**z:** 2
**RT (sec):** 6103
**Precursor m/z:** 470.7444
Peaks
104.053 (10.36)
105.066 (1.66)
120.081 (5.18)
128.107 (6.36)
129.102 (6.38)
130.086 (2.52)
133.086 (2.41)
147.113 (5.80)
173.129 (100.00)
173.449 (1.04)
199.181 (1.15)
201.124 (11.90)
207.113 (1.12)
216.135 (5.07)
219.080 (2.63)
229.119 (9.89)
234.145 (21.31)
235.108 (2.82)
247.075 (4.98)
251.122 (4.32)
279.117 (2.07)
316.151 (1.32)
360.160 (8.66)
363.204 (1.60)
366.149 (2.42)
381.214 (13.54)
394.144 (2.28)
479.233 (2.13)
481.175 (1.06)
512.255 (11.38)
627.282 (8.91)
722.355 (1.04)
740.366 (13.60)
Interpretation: SILDMFSK (tentative, 50%); or SLLDMFSK (tentative, 50%)
Mass alone cannot separate the I and L versions.
Neutral mass: 939.474 Da
Peak assignments, assuming the first: y1 at 147.113 | y2 at 234.145 | y3 at 381.214 | y4 at 512.255 | y5 at 627.282 | y6 at 740.366 | b2 at 201.124 | y1-H2O at 129.102 | y1-NH3 at 130.086 | y2-H2O at 216.135 | y3-H2O at 363.204 | y6-H2O at 722.355 | a2 at 173.129 | FS-CO internal at 207.113 | DM-CO internal at 219.080 | LD internal at 229.119 | FS internal at 235.108 | DM internal at 247.075 | MF-CO internal at 251.122 | MF internal at 279.117 | LDM internal at 360.160 | MFS internal at 366.149 | DMF internal at 394.144 | DMFS internal at 481.175 | imm. M at 104.053 | imm. F at 120.081

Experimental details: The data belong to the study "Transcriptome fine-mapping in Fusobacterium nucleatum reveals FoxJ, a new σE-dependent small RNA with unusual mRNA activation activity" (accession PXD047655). Sample: Fusobacterium nucleatum subsp. nucleatum ATCC 23726. The study maps transcript 5' and 3' ends in Fusobacterium nucleatum and characterises FoxJ, a sigma E-dependent small RNA. Proteomics compared cells overexpressing FoxJ from a plasmid with empty-plasmid controls, by analysis of an excised SDS gel band and by label-free total proteome analysis. Conditions of this sample: strain: ATCC 23726; material: cells; genome: NZ_CP028109.1. Digestion protease: trypsin. MS2 spectra: HCD, acquired on Orbitrap Fusion.